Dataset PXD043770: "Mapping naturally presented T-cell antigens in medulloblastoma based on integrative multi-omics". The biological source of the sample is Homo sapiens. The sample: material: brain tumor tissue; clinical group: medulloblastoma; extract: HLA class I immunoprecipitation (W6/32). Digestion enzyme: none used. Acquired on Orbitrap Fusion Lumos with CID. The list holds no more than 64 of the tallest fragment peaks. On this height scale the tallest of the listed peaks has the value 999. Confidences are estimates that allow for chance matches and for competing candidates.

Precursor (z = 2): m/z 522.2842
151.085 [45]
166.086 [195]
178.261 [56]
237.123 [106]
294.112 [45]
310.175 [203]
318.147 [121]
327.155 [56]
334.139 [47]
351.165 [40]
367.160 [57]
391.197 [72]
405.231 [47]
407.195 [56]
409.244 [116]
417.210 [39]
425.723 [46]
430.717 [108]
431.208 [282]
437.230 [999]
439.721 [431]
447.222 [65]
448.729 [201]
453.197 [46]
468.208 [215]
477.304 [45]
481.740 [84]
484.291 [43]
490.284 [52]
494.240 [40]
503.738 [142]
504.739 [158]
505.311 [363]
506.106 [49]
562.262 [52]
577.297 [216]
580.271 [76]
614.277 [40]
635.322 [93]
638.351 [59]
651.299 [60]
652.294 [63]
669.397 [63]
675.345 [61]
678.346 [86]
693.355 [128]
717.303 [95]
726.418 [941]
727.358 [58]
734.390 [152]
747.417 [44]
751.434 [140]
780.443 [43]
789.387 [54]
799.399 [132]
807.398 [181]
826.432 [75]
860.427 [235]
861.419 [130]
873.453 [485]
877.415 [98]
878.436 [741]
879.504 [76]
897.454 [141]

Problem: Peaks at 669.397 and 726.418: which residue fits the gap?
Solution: Between the peaks lies a gap of 57.021, matching glycine (G), for which the residue mass is 57.021.

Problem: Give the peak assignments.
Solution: 310.18 y2; 409.24 y3; 669.40 y5; 726.42 y6; 873.45 y7; 437.23 y7++; 318.15 b3; 635.32 b6; 734.39 b7; 897.45 b8; 405.23 y7-CH4SO++; 490.28 precursor-CH4SO++

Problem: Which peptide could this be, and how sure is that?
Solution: GLM[Oxidation]GFIVYK, near certain
Probably mixed in: EAHLELNAF (2+, m/z 522.26): 166.09 y1; 237.12 y2; 351.17 y3; 580.27 b5; 693.36 b6; 807.40 b7; 878.44 b8